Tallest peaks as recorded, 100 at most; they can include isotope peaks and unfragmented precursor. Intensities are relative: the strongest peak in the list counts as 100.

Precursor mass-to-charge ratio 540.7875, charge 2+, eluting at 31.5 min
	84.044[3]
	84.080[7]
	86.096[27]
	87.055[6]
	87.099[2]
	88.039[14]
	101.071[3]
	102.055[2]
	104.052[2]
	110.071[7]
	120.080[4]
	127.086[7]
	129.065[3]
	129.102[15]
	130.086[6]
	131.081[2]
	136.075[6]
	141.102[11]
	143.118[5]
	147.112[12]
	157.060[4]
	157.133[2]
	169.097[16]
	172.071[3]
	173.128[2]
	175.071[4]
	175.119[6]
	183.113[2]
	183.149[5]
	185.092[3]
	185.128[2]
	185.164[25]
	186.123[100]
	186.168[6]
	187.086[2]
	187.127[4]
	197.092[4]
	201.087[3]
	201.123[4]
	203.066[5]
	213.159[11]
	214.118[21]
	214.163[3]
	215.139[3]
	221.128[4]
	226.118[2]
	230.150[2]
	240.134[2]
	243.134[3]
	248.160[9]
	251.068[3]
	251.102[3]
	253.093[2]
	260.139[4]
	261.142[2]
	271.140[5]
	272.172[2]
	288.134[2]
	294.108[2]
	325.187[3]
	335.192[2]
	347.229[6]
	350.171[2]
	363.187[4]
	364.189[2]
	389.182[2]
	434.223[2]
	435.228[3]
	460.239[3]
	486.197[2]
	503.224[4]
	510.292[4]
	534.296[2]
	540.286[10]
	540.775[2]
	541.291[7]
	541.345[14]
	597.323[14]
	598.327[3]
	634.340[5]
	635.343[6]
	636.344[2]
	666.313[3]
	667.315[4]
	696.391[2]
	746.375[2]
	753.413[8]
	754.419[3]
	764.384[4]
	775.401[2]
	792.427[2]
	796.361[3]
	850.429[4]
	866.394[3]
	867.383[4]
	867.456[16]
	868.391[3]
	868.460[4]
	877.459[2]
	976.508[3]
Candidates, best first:
1. NVNGVSYVTK	very strong, 99%
Calculated mass: 1079.5611 Da
Mass error: -0.6 ppm
Intensity explained: 44%
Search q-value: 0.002
Measured neutral mass: 1079.560 Da
Identified fragments: 147.11 y_1, 248.16 y_2, 347.23 y_3, 510.29 y_4, 597.32 y_5, 696.39 y_6, 753.41 y_7, 867.46 y_8, 214.12 b_2, 129.10 y_1-H2O, 130.09 y_1-NH3, 230.15 y_2-H2O, 850.43 y_8-NH3, 197.09 b_2-NH3, 87.06 a_1, 186.12 a_2, 271.14 int. VNG, 350.17 int. VSY, 364.19 int. YVT, 84.08 imm(K-NH3), 136.08 imm(Y), 187.13 a_2 iso1, 598.33 y_5 iso1, 754.42 y_7 iso1, 868.46 y_8 iso1

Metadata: Sample conditions: organism: Aurantiochytrium limacinum; strain: ATCC MYA-1381. Enzymatic digestion was performed using trypsin. For these measurements the instrument was Orbitrap Fusion Lumos and fragmentation was done by HCD.